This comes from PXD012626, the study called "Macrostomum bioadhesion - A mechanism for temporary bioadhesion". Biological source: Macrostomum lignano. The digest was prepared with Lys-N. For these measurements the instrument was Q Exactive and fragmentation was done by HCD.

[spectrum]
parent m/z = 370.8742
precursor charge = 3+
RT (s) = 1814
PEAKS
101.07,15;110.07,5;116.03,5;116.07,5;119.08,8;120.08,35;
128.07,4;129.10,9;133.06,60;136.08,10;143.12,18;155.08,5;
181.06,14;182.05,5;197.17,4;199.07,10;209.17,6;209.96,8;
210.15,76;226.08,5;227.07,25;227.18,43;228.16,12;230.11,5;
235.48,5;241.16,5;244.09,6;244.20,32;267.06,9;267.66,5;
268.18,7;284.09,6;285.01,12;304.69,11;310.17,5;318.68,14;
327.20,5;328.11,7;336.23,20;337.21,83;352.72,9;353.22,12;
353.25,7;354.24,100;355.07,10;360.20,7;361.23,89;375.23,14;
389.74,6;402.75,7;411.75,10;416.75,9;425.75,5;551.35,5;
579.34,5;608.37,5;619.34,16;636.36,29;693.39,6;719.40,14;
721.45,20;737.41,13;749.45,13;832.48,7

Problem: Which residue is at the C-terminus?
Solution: Asparagine, written N.

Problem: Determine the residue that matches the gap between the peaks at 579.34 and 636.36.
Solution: gap=57.02; residue=glycine (G); residue mass=57.02

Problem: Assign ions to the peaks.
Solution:
133.06: y1 +N
579.34: b4
636.36: b5 +G
318.68: b5²⁺
749.45: b6 +I
375.23: b6²⁺
425.75: b7²⁺ +T
116.03: y1-NH3
244.09: y2-NH3
268.18: b2-NH3
619.34: b5-NH3
310.17: b5-NH3²⁺
832.48: b7-H2O
416.75: b7-H2O²⁺
551.35: a4
608.37: a5
721.45: a6
101.07: imm. Q
120.08: imm. F

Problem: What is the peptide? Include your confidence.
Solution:
* KRFFGITQN [99%]

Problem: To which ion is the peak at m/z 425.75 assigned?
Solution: The ion observed at m/z 425.75 is b7²⁺. It represents the first 7 residues (KRFFGIT), charge 2+.